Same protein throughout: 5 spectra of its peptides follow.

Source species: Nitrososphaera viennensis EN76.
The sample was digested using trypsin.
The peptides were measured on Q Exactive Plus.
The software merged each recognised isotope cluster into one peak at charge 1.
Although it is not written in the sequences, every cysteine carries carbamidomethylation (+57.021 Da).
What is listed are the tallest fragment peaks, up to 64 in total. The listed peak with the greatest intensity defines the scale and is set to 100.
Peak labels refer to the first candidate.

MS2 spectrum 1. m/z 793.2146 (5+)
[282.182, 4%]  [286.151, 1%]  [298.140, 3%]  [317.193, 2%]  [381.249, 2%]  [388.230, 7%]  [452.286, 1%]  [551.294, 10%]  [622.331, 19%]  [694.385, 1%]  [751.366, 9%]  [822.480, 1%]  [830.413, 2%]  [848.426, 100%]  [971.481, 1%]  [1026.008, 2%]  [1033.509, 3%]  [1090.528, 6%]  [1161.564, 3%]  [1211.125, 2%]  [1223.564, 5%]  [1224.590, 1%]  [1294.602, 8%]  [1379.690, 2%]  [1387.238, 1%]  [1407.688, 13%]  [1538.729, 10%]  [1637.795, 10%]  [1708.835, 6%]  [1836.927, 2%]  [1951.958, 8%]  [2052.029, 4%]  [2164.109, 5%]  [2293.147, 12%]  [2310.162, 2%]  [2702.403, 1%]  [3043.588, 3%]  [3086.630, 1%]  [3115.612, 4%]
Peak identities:
282.182 → internal-PAI
298.140 → internal-APE
317.193 → y3
381.249 → internal-PAIV
388.230 → y4
452.286 → internal-PAIVA
551.294 → y5
622.331 → y6
830.413 → y8-H2O
848.426 → y8
971.481 → b9
1026.008 → b19 2+
1033.509 → y11
1090.528 → y12
1161.564 → y13
1211.125 → b22 2+
1223.564 → b11
1294.602 → b12
1379.690 → a13
1407.688 → b13
1538.729 → b14
1637.795 → b15
1708.835 → b16
1836.927 → b17
1951.958 → b18
2164.109 → b20
2293.147 → b21
2702.403 → b25
3043.588 → b30
Rank 1: VVDEADRSVHDALMVAKDVLEKPAIVAGGGAPEAYAAAR (0.99)

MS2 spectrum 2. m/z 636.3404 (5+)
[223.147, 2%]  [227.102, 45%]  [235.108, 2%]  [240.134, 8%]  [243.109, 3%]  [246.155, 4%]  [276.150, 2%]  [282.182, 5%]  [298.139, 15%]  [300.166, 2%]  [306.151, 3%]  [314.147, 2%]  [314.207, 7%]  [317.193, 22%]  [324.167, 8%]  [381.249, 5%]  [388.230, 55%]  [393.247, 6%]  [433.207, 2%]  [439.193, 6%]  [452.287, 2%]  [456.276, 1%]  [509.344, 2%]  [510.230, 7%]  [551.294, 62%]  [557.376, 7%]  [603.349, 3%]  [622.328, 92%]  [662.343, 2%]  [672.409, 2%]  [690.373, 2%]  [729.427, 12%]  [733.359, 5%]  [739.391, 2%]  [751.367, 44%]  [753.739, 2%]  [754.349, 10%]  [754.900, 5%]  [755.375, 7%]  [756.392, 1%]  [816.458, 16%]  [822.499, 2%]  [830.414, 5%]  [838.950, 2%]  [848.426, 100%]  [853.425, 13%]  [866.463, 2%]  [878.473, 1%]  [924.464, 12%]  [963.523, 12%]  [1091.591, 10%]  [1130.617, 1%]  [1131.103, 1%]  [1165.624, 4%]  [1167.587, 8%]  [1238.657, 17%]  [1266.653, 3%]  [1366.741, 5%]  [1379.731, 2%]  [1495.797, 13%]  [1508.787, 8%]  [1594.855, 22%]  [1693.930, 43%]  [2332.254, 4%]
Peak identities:
227.102 → internal-PE
235.108 → internal-AY
243.109 → internal-AGGG
246.155 → y2
276.150 → y5 2+
282.182 → internal-PAI
298.139 → internal-APE
300.166 → y3-NH3
306.151 → b3-H2O
317.193 → y3
324.167 → b3
381.249 → internal-PAIV
388.230 → y4
439.193 → b4
452.287 → internal-PAIVA
510.230 → b5
551.294 → y5
622.328 → y6
690.373 → b13 2+
733.359 → y7-H2O
751.367 → y7
753.739 → b23 3+
754.349 → b7
754.900 → b14 2+
830.414 → y8-H2O
848.426 → y8
853.425 → b8
924.464 → b9
1165.624 → b24 2+
1167.587 → b11
1238.657 → a12
1266.653 → b12
1379.731 → b13
1508.787 → b14
Rank 1: SVHDALMVAKDVLEKPAIVAGGGAPEAYAAAR (0.99)

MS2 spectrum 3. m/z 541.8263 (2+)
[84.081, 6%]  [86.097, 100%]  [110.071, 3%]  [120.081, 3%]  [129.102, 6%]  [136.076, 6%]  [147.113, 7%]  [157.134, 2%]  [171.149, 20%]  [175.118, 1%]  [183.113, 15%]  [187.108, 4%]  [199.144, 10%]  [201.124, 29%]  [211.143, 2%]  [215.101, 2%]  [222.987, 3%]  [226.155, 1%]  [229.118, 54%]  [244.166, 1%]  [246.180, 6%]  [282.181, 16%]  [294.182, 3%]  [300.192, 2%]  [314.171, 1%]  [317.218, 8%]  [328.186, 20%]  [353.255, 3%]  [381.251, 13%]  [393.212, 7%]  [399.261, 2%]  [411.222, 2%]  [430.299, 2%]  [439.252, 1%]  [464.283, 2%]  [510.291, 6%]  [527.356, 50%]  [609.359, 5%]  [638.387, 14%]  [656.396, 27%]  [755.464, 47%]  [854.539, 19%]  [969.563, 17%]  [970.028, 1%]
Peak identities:
84.081 → immonium K-NH3
86.097 → immonium L/I
129.102 → y1-H2O
147.113 → y1
171.149 → internal-VV-CO
187.108 → internal-DV-CO
199.144 → internal-VV
201.124 → a2
211.143 → internal-PL
215.101 → internal-DV
229.118 → b2
246.180 → y2
282.181 → internal-PLA
300.192 → a3
314.171 → internal-DVV
317.218 → y3
328.186 → b3
381.251 → internal-PLAV
411.222 → internal-EPLA
430.299 → y4
439.252 → internal-VEPL
527.356 → y5
638.387 → y6-H2O
656.396 → y6
755.464 → y7
854.539 → y8
969.563 → y9
Rank 1: LDVVEPLAVK (0.99)

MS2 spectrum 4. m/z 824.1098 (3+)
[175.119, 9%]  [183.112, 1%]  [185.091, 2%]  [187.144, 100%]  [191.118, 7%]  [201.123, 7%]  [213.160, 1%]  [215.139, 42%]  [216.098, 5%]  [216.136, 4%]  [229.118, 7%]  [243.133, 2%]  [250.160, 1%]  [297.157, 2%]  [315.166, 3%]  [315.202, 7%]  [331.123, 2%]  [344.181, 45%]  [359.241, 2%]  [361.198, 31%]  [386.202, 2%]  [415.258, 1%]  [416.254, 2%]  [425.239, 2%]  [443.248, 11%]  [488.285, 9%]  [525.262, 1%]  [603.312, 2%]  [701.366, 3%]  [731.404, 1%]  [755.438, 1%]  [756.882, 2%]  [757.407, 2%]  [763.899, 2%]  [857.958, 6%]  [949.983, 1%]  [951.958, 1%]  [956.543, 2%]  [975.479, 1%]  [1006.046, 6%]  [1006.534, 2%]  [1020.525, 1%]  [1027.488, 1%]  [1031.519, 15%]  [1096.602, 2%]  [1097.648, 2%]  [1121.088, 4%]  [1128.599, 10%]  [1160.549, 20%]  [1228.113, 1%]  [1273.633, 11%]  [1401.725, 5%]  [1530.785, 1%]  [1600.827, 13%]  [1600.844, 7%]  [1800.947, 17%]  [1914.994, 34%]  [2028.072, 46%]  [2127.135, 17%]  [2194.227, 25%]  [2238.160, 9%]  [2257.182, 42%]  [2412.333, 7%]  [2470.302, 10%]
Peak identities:
175.119 → y1
183.112 → internal-SI-H2O
187.144 → a2
201.123 → internal-SI
213.160 → internal-VL
215.139 → b2
229.118 → internal-EV
243.133 → internal-IE
297.157 → internal-LNS-H2O
315.166 → internal-LNS
344.181 → b3
359.241 → y3
386.202 → internal-NSIA
415.258 → a4
425.239 → b4-H2O
443.248 → b4
488.285 → y4
603.312 → y5
701.366 → y12 2+
731.404 → y6
756.882 → y13-NH3 2+
757.407 → b7
1031.519 → y9
1128.599 → y20 2+
1160.549 → y10
1273.633 → y11
1401.725 → y12
1600.827 → y14
1800.947 → y16
1914.994 → y17
2028.072 → y18
2127.135 → y19
2238.160 → y20-H2O
2470.302 → precursor
Rank 1: TIEVLNSIAQKIEGNEKDELAR (0.99)

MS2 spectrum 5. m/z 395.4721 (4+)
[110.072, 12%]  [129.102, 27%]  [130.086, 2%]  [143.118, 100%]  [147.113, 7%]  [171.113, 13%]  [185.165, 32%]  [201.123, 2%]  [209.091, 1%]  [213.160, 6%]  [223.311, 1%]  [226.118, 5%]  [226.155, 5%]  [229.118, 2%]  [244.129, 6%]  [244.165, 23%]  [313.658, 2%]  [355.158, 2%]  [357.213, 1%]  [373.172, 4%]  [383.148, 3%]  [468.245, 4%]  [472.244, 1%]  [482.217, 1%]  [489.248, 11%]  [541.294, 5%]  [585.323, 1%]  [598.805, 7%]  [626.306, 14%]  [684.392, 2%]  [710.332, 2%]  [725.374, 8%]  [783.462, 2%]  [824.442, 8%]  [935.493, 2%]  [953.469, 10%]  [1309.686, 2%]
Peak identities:
110.072 → immonium H
129.102 → y1-H2O
130.086 → y1-NH3
143.118 → a2
147.113 → y1
171.113 → b2
185.165 → internal-IV-CO
201.123 → internal-LD-CO
213.160 → internal-IV
226.155 → y2-H2O
229.118 → internal-LD
244.129 → internal-DK
244.165 → y2
313.658 → y6 2+
355.158 → internal-DKE-H2O
357.213 → internal-LDK
373.172 → internal-DKE
383.148 → internal-HGGM
468.245 → y9-H2O 2+
489.248 → y5
541.294 → y10 2+
598.805 → y11 2+
626.306 → y6
725.374 → y7
824.442 → y8
1309.686 → y12
Rank 1: GIVLDKEVVHGGMPK (0.99)

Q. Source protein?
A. Archaeal thermosome (thsA, A0A060HVX6).

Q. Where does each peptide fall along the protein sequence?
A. TIEVLNSIAQKIEGNEKDELAR (139-160), GIVLDKEVVHGGMPK (222-236), VVDEADRSVHDALMVAKDVLEKPAIVAGGGAPEAYAAAR (387-425), SVHDALMVAKDVLEKPAIVAGGGAPEAYAAAR (394-425), LDVVEPLAVK (496-505).

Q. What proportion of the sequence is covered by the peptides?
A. Of 554 residues, they cover 86 (16%).